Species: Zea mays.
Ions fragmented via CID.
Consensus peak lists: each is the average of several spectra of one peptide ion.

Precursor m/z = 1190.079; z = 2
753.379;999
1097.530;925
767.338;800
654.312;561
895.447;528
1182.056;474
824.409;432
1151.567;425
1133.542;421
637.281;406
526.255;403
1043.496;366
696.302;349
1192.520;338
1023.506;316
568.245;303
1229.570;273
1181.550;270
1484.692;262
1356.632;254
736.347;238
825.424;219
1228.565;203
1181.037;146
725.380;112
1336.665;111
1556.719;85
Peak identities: 568.245 = y4; 696.302 = y5; 767.338 = y6; 1043.496 = y8; 1228.565 = y10; 1356.632 = y11; 1484.692 = y12; 1097.530 = y20^2; 526.255 = b6; 654.312 = b7; 753.379 = b8; 824.409 = b9; 895.447 = b10; 1023.506 = b11; 1151.567 = b12; 1336.665 = b14; 637.281 = b7-NH3; 736.347 = b8-NH3; 1133.542 = b12-H2O; 725.380 = a8; 1181.037 = precursor-H2O^2; 1181.550 = precursor-NH3^2; 825.424 = b9+i; 1182.056 = precursor-NH3^2+i; 1229.570 = y10+i
Sequence: NAPATAQVAAQQGQYLAQC[+57.0215]FNK - secure
PTMs: carbamidomethylation on C19; Theoretical neutral mass: 2378.1437 Da; Bond coverage: 12 of 21